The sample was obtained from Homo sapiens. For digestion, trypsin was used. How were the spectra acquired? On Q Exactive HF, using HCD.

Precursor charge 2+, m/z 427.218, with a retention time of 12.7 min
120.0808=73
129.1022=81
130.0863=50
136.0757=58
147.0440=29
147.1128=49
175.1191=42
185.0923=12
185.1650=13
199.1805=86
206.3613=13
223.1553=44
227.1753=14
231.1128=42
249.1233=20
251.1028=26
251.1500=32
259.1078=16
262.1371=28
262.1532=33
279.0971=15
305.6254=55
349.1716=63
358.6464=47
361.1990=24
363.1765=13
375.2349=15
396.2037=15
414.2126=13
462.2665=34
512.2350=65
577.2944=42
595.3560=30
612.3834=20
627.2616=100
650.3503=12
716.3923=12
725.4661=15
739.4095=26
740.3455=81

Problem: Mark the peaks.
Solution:
| m/z | ion |
|---|---|
| 129.10 | y1-H2O |
| 130.09 | y1-NH3 |
| 136.08 | imm. Y |
| 147.11 | y1 |
| 199.18 | a2 |
| 227.18 | b2 |
| 251.10 | YS internal |
| 262.14 | y2 |
| 279.10 | DY internal |
| 349.17 | y3 |
| 512.24 | y4 |
| 627.26 | y5 |
| 740.35 | y6 |

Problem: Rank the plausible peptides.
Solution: {"ILDYSDK": "99%"}

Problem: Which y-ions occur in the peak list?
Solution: y1, y2, y3, y4, y5 and y6.

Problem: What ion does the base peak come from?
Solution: The signal at m/z 627.2616 is annotated y5: the last 5 residues (DYSDK), charge 1+.